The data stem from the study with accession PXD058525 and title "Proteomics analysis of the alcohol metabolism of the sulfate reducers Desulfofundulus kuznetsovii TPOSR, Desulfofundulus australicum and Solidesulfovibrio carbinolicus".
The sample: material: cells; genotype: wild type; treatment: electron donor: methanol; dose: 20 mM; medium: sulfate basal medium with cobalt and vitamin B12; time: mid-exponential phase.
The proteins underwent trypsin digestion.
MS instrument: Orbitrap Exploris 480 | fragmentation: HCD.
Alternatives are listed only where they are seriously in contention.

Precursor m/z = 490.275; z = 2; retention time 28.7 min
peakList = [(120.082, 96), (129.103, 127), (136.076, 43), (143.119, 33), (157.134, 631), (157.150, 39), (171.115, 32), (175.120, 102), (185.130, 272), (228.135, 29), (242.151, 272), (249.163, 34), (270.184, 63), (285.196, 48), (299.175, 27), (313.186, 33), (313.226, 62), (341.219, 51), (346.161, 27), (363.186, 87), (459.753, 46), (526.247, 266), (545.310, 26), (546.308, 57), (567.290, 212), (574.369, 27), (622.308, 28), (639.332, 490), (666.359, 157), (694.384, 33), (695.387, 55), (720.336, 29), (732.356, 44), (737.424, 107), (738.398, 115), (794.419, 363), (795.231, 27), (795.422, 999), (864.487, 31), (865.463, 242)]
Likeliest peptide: ALGVLYGMR
Reliability: very high
Alternative assignments: none
Chemical formula: C44H74N12O11S
Monoisotopic mass: 978.5321 Da
Bond coverage: 6 of 8
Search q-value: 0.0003
From protein: Diguanylate cyclase (C3Y92_17660, A0A4P6HNY2)
Neutral mass: 978.535 Da
Residues whose order the peaks leave open: A1-L2, G7-M8
Interpreted peaks: 175.12: y1, 363.19: y3, 526.25: y4, 639.33: y5, 738.40: y6, 795.42: y7, 185.13: b2, 242.15: b3, 341.22: b4, 622.31: y5-NH3, 157.13: a2, 313.23: a4, 143.12: internal LG-CO, 171.12: internal LG, 270.18: internal LGV, 136.08: Imm-Y
Probable second peptide in the scan: IAGAVGFSTR [z=2] - 313.19: b4, 567.29: y5, 666.36: y6, 794.42: y8